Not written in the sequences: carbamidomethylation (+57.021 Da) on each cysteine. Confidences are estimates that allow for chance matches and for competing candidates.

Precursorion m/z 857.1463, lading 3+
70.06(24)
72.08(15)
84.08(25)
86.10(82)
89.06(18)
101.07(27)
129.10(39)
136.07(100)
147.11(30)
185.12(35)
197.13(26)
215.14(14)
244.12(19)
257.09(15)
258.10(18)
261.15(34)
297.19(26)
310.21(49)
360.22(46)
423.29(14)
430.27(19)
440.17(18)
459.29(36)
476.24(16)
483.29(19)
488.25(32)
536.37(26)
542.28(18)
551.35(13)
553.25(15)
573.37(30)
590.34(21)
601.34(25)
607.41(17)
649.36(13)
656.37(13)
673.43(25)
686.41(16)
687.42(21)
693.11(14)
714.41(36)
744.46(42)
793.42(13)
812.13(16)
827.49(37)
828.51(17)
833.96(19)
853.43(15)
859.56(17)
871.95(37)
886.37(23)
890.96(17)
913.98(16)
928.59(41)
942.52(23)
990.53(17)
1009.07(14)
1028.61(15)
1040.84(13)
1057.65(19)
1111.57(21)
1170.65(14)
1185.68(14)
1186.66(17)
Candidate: GAYPVLIIAEDIEQEALATLVVNK
Chance of being right: 99%
Other possibilities: nothing close
Modifications: none | Elemental formula: C117H193N27O37 | Theoretical neutral mass: 2568.4051 Da | Mass error: +4.7 ppm | Intensity explained: 53% | Protein match: Chaperonin 60 subunit beta 2 (L484_005071, W9RVQ7) | Location: 300-323 | Neutral mass: 2568.417 Da
Peak labels:
70.06: Imm-P
72.08: Imm-V
84.08: Imm-K-NH3
86.10: Imm-L/I
101.07: a2
129.10: y1-H2O
136.07: Imm-Y
147.11: y1
197.13: internal PV
261.15: y2
310.21: internal PVL
360.22: y3
459.29: y4
488.25: b5
601.34: b6
649.36: y12-NH3++
673.43: y6
714.41: b7
744.46: y7
827.49: b8
871.95: y16++
928.59: y9
1185.68: y11

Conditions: The sample analysed here came from Morus alba. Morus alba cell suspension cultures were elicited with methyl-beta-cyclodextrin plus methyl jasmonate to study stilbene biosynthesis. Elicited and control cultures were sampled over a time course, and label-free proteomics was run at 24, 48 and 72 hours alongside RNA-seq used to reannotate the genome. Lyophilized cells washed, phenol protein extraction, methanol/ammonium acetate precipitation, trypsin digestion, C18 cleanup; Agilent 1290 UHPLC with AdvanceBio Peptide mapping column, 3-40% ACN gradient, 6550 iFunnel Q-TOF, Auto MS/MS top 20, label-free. Experimental condition: material: suspension culture cells; extract: total protein, phenol extraction, tryptic digest. Enzyme: trypsin. The measurements used 6550 iFunnel Q-TOF LC/MS as the mass spectrometer and CID for fragmentation.